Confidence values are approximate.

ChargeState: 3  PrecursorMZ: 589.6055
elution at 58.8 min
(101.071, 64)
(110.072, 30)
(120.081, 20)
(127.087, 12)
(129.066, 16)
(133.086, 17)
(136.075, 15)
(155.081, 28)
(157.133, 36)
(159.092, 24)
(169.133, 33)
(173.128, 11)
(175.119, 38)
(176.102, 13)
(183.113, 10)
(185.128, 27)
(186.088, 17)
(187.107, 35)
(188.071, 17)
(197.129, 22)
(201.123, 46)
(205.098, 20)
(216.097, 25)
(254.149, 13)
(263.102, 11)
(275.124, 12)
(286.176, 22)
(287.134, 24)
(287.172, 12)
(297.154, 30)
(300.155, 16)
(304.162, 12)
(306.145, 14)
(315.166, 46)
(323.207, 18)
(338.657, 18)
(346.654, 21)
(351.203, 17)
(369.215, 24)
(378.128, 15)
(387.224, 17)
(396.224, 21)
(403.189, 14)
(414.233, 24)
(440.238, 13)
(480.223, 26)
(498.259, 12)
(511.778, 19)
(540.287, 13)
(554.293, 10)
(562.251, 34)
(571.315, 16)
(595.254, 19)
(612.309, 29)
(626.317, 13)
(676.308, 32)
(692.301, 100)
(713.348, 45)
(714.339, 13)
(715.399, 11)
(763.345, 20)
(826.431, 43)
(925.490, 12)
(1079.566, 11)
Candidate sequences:
- IADFDLSNQAPDM[+31.9898]AAR (confidence 0.85)
- none of these (confidence 0.15)
PTMs: dioxidation on M13
Elemental formula: C73H115N21O28S
Calculated monoisotopic mass: 1765.7941 Da
Error: +0.3 ppm
Matched intensity: 35%
Backbone bonds with an ion: 8 of 15
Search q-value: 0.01
Order not fixed by the main ion series: I1-A2, F4-D5, L6-Q9, M13-A15
Ions assigned: 175.119 (y(1) +R), 480.223 (y(4) +M[+31.9898]AA), 595.254 (y(5) +D), 692.301 (y(6) +P), 346.654 (y(6)++), 763.345 (y(7) +A), 185.128 (b(2) +IA), 300.155 (b(3) +D), 562.251 (b(5) +FD), 157.133 (a(2)), 297.154 (int QAP), 315.166 (int LSN), 378.128 (int DFD), 101.071 (imm(Q)), 120.081 (imm(F))

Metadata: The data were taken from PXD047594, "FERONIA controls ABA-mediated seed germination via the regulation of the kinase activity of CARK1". The biological material was derived from Arabidopsis thaliana. IP pull-down proteins on beads denatured in GdmCl, filter-aided trypsin digestion (10 kDa), C18 stage-tip desalting; nanoLC C18 90 min gradient on Q Exactive HF-X, positive DDA top-20 HCD. Sample details: material: immunoprecipitated protein; extract: immunoprecipitation, tryptic digest. Protease: trypsin. Note that fragmentation was by HCD.